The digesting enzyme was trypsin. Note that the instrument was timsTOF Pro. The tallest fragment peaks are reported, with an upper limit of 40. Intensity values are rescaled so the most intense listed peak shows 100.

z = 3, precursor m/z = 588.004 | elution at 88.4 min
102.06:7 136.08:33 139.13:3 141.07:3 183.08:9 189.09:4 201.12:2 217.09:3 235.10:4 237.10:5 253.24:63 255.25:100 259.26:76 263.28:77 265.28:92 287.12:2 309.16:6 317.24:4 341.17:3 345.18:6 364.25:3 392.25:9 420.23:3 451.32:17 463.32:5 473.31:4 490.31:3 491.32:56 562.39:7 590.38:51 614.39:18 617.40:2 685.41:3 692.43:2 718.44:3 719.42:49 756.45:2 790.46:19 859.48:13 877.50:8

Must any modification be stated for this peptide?
Yes, this peptide carries a TMTpro tag on the N-terminus and a TMTpro tag on K11.

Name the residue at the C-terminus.
Lysine (K)

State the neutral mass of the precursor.
The calculation (m/z − 1.00728) × 3 returns 1760.990 Da.

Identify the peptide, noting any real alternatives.
(tmtpro)-SVVEASEAAYK(tmtpro), confident, 99%

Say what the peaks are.
491.32 [b2] | 590.38 [b3] | 719.42 [b4] | 136.08 [Imm-Y] | 790.46 [b5] | 614.39 [y2] | 451.32 [y1] | 859.48 [b6-H2O] | 392.25 [b1] | 877.50 [b6] | 102.06 [Imm-E] | 562.39 [a3] | 463.32 [a2] | 473.31 [b2-H2O] | 685.41 [y3] | 364.25 [a1] | 756.45 [y4]

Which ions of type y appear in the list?
y1, y2, y3 and y4.